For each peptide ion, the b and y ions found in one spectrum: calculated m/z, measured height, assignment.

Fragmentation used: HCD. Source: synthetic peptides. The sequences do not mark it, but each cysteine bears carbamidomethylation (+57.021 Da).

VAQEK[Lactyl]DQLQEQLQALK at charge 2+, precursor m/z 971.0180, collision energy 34
147.1128 54 y1+
171.1128 45 b2+
260.1969 50 y2+
299.1714 77 b3+
331.2340 78 y3+
428.2140 39 b4+
459.2926 63 y4+
572.3766 60 y5+
628.3301 18 b5+
700.4352 43 y6+
743.3570 29 b6+
829.4778 80 y7+
871.4156 12 b7+
957.5364 79 y8+
984.4996 19 b8+
1070.6205 82 y9+
1112.5582 8 b9+
1198.6790 39 y10+
1313.7059 100 y11+
1482.7434 7 b12+
1513.8220 48 y12+
1642.8646 26 y13+

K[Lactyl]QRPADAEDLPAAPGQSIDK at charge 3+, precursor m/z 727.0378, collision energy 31
147.1128 31 y1+
262.1397 12 y2+
324.1716 1 y6++
329.1819 12 b2+
372.6980 23 y7++
375.2238 3 y3+
384.7036 12 b6++
408.2165 3 y8++
420.2221 15 b7++
462.2558 7 y4+
484.7434 20 b8++
485.2831 11 b3+
492.2614 42 y10++
542.2569 72 b9++
548.8035 5 y11++
590.3144 6 y5+
598.7990 14 b10++
647.3253 15 b11++
647.3359 15 y6+
653.3729 2 b5+
682.8439 4 b12++
718.3624 11 b13++
744.3887 100 y7+
766.8888 1 b14++
768.3999 19 b6+
795.3995 2 b15++
815.4258 37 y8+
839.4370 18 b7+
886.4629 21 y9+
959.4869 1 b18++
968.4796 9 b8+
983.5156 98 y10+
1083.5065 89 b9+
1096.5997 3 y11+
1196.5906 48 b10+
1211.6266 1 y12+
1364.6804 3 b12+
1435.7175 4 b13+

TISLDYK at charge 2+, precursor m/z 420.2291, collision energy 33
147.1128 49 y1+
215.1390 19 b2+
302.1711 2 b3+
310.1761 100 y2+
425.2031 34 y3+
530.2820 4 b5+
538.2871 9 y4+
625.3192 87 y5+
738.4033 4 y6+

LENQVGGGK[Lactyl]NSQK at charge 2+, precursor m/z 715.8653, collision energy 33
147.1128 13 y1+
243.1339 27 b2+
485.2354 22 b4+
790.4053 20 y7+
847.4268 100 y8+
946.4952 40 y9+
1188.5967 15 y11+